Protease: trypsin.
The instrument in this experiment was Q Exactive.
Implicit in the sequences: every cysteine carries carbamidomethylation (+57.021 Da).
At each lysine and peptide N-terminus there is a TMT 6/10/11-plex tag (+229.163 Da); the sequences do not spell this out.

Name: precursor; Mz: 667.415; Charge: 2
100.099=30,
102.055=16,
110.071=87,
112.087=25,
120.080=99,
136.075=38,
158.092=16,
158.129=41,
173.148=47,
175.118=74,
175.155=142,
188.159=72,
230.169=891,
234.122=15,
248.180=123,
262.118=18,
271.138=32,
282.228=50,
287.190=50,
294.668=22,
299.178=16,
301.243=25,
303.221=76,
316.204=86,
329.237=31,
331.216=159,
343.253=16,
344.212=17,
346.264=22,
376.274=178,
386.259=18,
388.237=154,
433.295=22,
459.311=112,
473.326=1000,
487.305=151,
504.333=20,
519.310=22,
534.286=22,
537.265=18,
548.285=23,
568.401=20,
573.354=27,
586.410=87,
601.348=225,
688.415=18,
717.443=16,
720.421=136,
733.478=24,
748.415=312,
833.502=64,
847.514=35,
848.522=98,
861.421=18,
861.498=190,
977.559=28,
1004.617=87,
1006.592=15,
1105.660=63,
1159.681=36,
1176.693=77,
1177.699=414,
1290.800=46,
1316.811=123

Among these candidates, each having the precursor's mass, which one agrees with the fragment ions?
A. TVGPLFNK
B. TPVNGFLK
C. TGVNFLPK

TGVNFLPK, labeled C.

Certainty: 0.99
Ions assigned:
y1: 376.27
y2: 473.33
y3: 586.41
y4: 733.48
y5: 847.51
b1: 331.22
b2: 388.24
b3: 487.31
b4: 601.35
b5: 748.42
b6: 861.50
y3-H2O: 568.40
a1: 303.22
a3: 459.31
a4: 573.35
a5: 720.42
a6: 833.50
int(NF-CO): 234.12
int(NF): 262.12
int(GVN): 271.14
imm(F): 120.08
intact tag: 230.17